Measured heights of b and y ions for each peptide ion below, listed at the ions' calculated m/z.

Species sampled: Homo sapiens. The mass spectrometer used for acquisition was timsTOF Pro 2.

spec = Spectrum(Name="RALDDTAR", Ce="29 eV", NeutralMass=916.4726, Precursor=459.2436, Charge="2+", peak_list=[(347.204, 68, "y3"), (456.257, 54, "b4"), (462.231, 100, "y4"), (571.283, 84, "b5"), (672.331, 62, "b6"), (690.342, 74, "y6"), (743.368, 14, "b7"), (761.379, 36, "y7")])

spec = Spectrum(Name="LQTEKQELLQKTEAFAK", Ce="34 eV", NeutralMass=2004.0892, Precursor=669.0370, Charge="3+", peak_list=[(365.218, 17, "y3"), (397.724, 22, "y7++"), (429.222, 69, "b7++"), (436.255, 20, "y4"), (461.753, 32, "y8++"), (472.240, 8, "b4"), (485.764, 41, "b8++"), (518.295, 28, "y9++"), (565.298, 22, "y5"), (600.335, 31, "b5"), (606.335, 17, "b10++"), (639.359, 31, "y11++"), (666.346, 100, "y6"), (670.383, 76, "b11++"), (720.906, 41, "b12++"), (728.394, 28, "b6"), (794.441, 39, "y7"), (831.957, 69, "y14++"), (857.436, 52, "b7"), (882.481, 18, "y15++"), (922.499, 40, "y8"), (970.520, 34, "b8"), (1035.583, 45, "y9"), (1083.604, 8, "b9"), (1148.667, 39, "y10"), (1211.663, 49, "b10"), (1277.710, 11, "y11"), (1405.769, 9, "y12"), (1440.806, 8, "b12")])

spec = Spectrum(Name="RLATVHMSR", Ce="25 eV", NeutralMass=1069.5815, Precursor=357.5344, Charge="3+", peak_list=[(262.151, 77, "y2"), (341.230, 26, "b3"), (393.191, 100, "y3"), (442.277, 86, "b4"), (530.250, 56, "y4"), (541.346, 72, "b5"), (629.319, 33, "y5"), (730.366, 53, "y6")])

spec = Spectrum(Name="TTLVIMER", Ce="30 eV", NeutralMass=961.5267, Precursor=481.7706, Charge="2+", peak_list=[(304.162, 29, "y2"), (316.187, 13, "b3"), (415.255, 23, "b4"), (435.202, 56, "y3"), (548.286, 33, "y4"), (647.354, 100, "y5"), (760.439, 87, "y6"), (861.486, 27, "y7")])

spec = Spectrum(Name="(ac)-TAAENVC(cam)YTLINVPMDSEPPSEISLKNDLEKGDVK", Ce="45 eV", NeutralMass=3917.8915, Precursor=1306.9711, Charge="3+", peak_list=[(286.140, 61, "b3"), (415.182, 100, "b4"), (1214.599, 61, "y22++"), (1278.604, 55, "b11"), (1321.155, 42, "y24++"), (1646.310, 39, "y29++")])

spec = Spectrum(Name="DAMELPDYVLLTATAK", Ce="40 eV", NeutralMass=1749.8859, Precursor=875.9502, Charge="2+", peak_list=[(318.112, 20, "b3"), (390.235, 11, "y4"), (447.154, 100, "b4"), (491.282, 18, "y5"), (560.238, 18, "b5"), (604.366, 9, "y6"), (717.451, 19, "y7"), (816.519, 34, "y8"), (935.382, 20, "b8"), (979.582, 18, "y9"), (1094.609, 8, "y10"), (1147.534, 21, "b10"), (1191.662, 70, "y11"), (1260.618, 10, "b11"), (1304.746, 4, "y12"), (1433.789, 9, "y13")])

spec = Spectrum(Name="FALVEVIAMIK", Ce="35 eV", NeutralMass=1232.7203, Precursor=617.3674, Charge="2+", peak_list=[(219.113, 100, "b2"), (332.197, 45, "b3"), (391.237, 9, "y3"), (462.274, 9, "y4"), (674.427, 24, "y6"), (803.470, 11, "y7"), (902.538, 57, "y8"), (1015.622, 10, "y9"), (1086.659, 50, "y10")])

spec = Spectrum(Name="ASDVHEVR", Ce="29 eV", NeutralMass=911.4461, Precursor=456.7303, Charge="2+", peak_list=[(274.103, 28, "b3"), (274.187, 56, "y2"), (403.230, 100, "y3"), (510.231, 39, "b5"), (540.289, 88, "y4"), (639.273, 3, "b6"), (639.357, 50, "y5"), (754.384, 46, "y6"), (841.416, 19, "y7")])

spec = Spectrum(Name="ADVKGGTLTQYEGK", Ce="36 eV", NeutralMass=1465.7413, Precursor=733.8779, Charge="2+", peak_list=[(286.140, 61, "b3"), (333.177, 48, "y3"), (414.235, 74, "b4"), (471.256, 60, "b5"), (496.240, 71, "y4"), (528.278, 25, "b6"), (624.299, 39, "y5"), (629.325, 24, "b7"), (725.346, 35, "y6"), (742.409, 100, "b8"), (838.430, 44, "y7"), (843.457, 10, "b9"), (939.478, 41, "y8"), (971.516, 26, "b10"), (996.500, 33, "y9"), (1053.521, 35, "y10"), (1134.579, 23, "b11"), (1181.616, 31, "y11"), (1263.622, 40, "b12"), (1280.684, 37, "y12")])

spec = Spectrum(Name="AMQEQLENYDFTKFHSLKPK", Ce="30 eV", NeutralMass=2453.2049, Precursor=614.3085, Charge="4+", peak_list=[(244.166, 52, "y2"), (372.261, 70, "y3"), (460.186, 25, "b4"), (492.803, 58, "y8++"), (543.327, 41, "y9++"), (572.377, 35, "y5"), (588.245, 26, "b5"), (616.861, 11, "y10++"), (674.375, 54, "y11++"), (701.329, 29, "b6"), (709.436, 33, "y6"), (755.906, 100, "y12++"), (812.928, 34, "y13++"), (856.504, 12, "y7"), (877.449, 43, "y14++"), (933.991, 54, "y15++"), (984.599, 47, "y8"), (998.020, 30, "y16++"), (1232.715, 11, "y10"), (1347.742, 40, "y11")])

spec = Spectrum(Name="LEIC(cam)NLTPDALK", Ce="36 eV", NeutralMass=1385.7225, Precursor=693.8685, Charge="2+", peak_list=[(243.134, 8, "b2"), (260.197, 26, "y2"), (331.234, 58, "y3"), (356.218, 36, "b3"), (446.261, 15, "y4"), (516.249, 7, "b4"), (543.314, 100, "y5"), (630.292, 21, "b5"), (644.361, 36, "y6"), (743.376, 7, "b6"), (757.445, 39, "y7"), (844.423, 15, "b7"), (871.488, 36, "y8"), (1031.519, 48, "y9"), (1127.540, 7, "b10"), (1144.603, 18, "y10"), (1273.646, 21, "y11")])

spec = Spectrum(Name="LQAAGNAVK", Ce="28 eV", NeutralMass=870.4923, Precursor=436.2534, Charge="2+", peak_list=[(246.181, 22, "y2"), (313.187, 34, "b3"), (317.218, 10, "y3"), (431.261, 9, "y4"), (488.283, 28, "y5"), (559.320, 89, "y6"), (630.357, 100, "y7"), (758.416, 21, "y8")])

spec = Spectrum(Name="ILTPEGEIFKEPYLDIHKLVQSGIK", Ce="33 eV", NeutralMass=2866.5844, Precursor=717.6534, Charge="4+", peak_list=[(227.175, 100, "b2"), (260.197, 18, "y2"), (317.218, 27, "y3"), (328.223, 37, "b3"), (404.250, 44, "y4"), (425.276, 62, "b4"), (436.782, 22, "y8++"), (505.311, 92, "y9++"), (561.853, 73, "y10++"), (631.377, 7, "y6"), (744.461, 40, "y7"), (805.967, 32, "y14++"), (872.556, 40, "y8"), (873.453, 16, "b15++"), (934.536, 29, "y16++"), (998.525, 15, "b17++"), (1008.070, 15, "y17++"), (1009.615, 7, "y9"), (1064.612, 36, "y18++"), (1122.699, 41, "y10"), (1157.644, 39, "y20++"), (1222.165, 50, "y21++"), (1237.726, 15, "y11"), (1270.692, 23, "y22++"), (1513.874, 7, "y13")])